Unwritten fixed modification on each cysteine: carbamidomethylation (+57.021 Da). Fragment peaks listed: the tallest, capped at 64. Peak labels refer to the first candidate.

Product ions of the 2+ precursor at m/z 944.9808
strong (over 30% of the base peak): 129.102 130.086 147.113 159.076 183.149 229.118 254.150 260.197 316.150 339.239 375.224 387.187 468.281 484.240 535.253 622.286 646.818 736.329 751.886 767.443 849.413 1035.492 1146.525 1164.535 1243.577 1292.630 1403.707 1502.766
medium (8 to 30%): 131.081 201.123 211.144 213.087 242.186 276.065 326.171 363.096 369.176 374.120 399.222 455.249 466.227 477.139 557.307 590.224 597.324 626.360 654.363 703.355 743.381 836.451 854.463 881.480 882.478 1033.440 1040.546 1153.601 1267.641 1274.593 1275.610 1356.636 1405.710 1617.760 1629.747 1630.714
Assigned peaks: 129.102 is y1-H2O, 130.086 is y1-NH3, 131.081 is a2, 147.113 is y1, 159.076 is b2, 183.149 is int PI-CO, 201.123 is int SL, 211.144 is int PI, 213.087 is int DP, 229.118 is int LD, 242.186 is y2-H2O, 254.150 is b3-H2O, 260.197 is y2, 276.065 is int CD, 316.150 is int SLD, 326.171 is int LDP, 339.239 is int PIK, 363.096 is int SCD, 369.176 is b4-H2O, 375.224 is y3, 387.187 is b4, 466.227 is b5-H2O, 468.281 is int PIKE, 477.139 is int NSCD, 484.240 is b5, 535.253 is y4, 557.307 is int IKEW, 597.324 is b6, 622.286 is y5, 646.818 is y10 2+, 654.363 is int PIKEW, 703.355 is y11 2+, 736.329 is y6, 751.886 is y12 2+, 767.443 is int PIKEWL, 836.451 is b8-H2O, 849.413 is y7, 854.463 is b8, 1035.492 is y8, 1040.546 is b9, 1146.525 is y9-H2O, 1164.535 is y9, 1275.610 is y10-NH3, 1292.630 is y10, 1405.710 is y11, 1502.766 is y12, 1629.747 is b14
ID: ASLDPIKEWLNSCDLK 99%
Modified residues: only the fixed ones
Monoisotopic mass: 1887.9400 Da
Intensity explained: 88%
Protein match: FACT complex subunit SPT16 (SUPT16H, Q9Y5B9)
Protein positions: 877-892
Protein's organism: Homo sapiens
Residues the ladder does not order: A1-S2, L3-D4

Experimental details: The sample under study is from Homo sapiens. The sample: clinical group: histologically normal; time: adult; material: B cells; extract: basic reversed-phase peptide fractionation; method: basic reversed-phase fractionation, LTQ Orbitrap Elite; fraction: 01. Fragmentation was carried out by HCD.